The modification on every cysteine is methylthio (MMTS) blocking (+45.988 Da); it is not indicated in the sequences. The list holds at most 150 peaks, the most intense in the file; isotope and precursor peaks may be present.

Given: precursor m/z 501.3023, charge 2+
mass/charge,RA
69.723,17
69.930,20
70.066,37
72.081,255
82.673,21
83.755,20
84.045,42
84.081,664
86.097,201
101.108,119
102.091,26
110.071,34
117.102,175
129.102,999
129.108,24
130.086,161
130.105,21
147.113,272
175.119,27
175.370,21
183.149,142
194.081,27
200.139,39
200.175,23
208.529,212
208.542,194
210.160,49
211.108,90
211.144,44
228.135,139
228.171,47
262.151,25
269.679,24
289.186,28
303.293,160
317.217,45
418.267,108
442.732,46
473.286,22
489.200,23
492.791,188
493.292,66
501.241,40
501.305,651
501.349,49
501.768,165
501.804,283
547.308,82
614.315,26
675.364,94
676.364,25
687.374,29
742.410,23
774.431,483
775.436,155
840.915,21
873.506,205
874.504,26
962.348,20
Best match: KVVQETGIK
Probability: 99%
Modifications: none | Calculated mass: 1000.5917 Da | Precursor error: -1.6 ppm | Matched intensity: 76% | Bonds covered: 8 of 8 | Protein's organism: Mus musculus | Measured neutral mass: 1000.590 Da
Peak annotations: y1-H2O+ 129.102, K-NH3 immonium 84.081, parent++ 501.305, y7+ 774.431, parent++ isotope 501.804, y1+ 147.113, V immonium 72.081, y8+ 873.506, L/I immonium 86.097, parent-NH3++ 492.791, y1-NH3+ 130.086, y7+ isotope 775.436, internal VQ 228.135, a1+ 101.108, y4+ 418.267, y6+ 675.364, y5+ 547.308, parent-NH3++ isotope 493.292, b2-H2O+ 210.160, b2+ 228.171, y3+ 317.217, b2-NH3+ 211.144, E-H2O immonium 84.045, internal VQ-CO 200.139, y8+ isotope 874.504, y6+ isotope 676.364, a2+ 200.175, b7+ 742.410, y1-H2O+ isotope 130.105

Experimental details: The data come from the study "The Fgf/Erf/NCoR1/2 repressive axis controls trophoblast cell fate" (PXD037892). Species of origin: Mus musculus. Conditions of this sample: strain: TSGFP trophoblast stem cell line; material: trophoblast stem cells; genotype: Tbl1x-3xFlag overexpression; treatment: PD0325901; dose: 3 µM; extract: anti-FLAG co-immunoprecipitation of nuclear extract, on-bead digest; method: Q Exactive HF. The protein sample was treated with trypsin for digestion. Ion dissociation was performed by HCD.